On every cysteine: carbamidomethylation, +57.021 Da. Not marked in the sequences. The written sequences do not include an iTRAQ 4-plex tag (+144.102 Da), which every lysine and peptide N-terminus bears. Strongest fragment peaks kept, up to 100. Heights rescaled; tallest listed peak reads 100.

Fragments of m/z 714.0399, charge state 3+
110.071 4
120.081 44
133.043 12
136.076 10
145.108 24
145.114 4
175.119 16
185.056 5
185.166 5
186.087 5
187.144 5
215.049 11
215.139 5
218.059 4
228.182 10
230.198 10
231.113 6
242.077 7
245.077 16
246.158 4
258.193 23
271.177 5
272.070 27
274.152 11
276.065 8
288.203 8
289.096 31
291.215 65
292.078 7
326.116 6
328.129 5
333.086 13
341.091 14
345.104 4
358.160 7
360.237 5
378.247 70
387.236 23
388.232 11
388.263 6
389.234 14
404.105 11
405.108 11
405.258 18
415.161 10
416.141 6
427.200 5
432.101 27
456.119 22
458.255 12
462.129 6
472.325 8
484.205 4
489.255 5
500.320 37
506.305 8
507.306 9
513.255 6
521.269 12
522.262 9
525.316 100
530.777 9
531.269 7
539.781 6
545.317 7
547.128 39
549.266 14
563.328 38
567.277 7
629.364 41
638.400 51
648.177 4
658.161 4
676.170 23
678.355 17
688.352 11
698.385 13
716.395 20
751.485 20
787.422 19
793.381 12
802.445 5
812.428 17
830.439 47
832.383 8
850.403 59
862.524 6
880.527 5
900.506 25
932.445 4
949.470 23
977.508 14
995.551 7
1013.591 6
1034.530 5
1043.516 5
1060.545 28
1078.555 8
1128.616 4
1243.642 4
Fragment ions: 291.215 (y1 +K), 405.258 (y2 +N), 506.305 (y3 +T), 563.328 (y4 +G), 678.355 (y5 +D), 793.381 (y6 +D), 850.403 (y7 +G), 949.470 (y8 +V), 274.152 (b1 +E), 387.236 (b2 +L), 500.320 (b3 +L), 629.364 (b4 +E), 716.395 (b5 +S), 830.439 (b6 +N), 977.508 (b7 +F), 1078.555 (b8 +T), 388.232 (y2-NH3), 545.317 (y4-H2O), 932.445 (y8-NH3), 698.385 (b5-H2O), 812.428 (b6-H2O), 1060.545 (b8-H2O), 246.158 (a1), 472.325 (a3), 802.445 (a6), 345.104 (GDDG internal), 120.081 (Imm-F), 145.108 (intact tag)
Call: ELLESNFTLVGDDGTNK [0.99]
Modifications: only the fixed ones
Explained intensity: 40%
Protein match: PAT complex subunit CCDC47 (Ccdc47, Q9D024)
Location: 173-189
Species: Mus musculus
Measured neutral mass: 2139.098 Da

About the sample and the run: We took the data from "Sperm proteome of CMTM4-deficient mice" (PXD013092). The analysed material came from Mus musculus. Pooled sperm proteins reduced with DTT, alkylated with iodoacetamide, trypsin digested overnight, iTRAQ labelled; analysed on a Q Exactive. Sample conditions: material: sperm; itraq mix: Cmtm4 knockout and wild type. Digestion: trypsin. What were the spectra measured on? Q Exactive.